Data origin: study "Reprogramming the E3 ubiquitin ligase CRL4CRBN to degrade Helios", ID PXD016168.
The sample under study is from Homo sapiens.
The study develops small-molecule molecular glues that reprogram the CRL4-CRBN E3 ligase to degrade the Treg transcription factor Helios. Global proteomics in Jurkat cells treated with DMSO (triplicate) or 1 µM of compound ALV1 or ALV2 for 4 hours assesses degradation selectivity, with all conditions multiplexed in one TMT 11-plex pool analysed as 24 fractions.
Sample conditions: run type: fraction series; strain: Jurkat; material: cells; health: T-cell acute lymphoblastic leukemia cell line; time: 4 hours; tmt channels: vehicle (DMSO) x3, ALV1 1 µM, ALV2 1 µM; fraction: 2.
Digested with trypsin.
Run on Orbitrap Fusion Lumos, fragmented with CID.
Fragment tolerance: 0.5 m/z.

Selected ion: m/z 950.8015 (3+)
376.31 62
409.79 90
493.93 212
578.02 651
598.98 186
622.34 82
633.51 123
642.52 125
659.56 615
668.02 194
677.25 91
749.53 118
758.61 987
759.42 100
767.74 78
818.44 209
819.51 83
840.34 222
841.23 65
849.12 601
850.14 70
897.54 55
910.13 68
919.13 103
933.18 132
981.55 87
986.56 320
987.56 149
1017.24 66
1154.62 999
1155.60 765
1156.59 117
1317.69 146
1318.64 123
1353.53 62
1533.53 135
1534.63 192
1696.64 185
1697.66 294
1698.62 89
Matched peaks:
y1 376.31
y3 622.34
y5 818.44
y5++ 409.79
y7 986.56
y7++ 493.93
y9 1154.62
y9++ 578.02
y10 1317.69
y10++ 659.56
b9++ 598.98
b10++ 642.52
b12 1533.53
b12++ 767.74
b13 1696.64
b13++ 849.12
b14++ 897.54
b15++ 933.18
b17++ 1017.24
b11-NH3 1353.53
b12-H2O++ 758.61
b11-H2O++ or b11-NH3++ 677.25
b13-H2O++ or b13-NH3++ 840.34
b7 or b16++ 981.55
y5 13C 819.51
y7 13C 987.56
y9 13C 1155.60
y10 13C 1318.64
Proposed peptides: {"[+229.1629]-STFSEEANTSSYYPAPAPVMDK[+229.1629]": 0.90}
Modifications: a TMT 6/10/11-plex tag on the N-terminus and a TMT 6/10/11-plex tag on K22 | Chemical formula: C121[13C]8H194N26[15N]2O42S | Theoretical neutral mass: 2849.3835 Da | Matched intensity: 83% | Taxon: Homo sapiens | Order not fixed by the main ion series: S1-T9, S11-Y12, P16-A17, P18-V19, M20-D21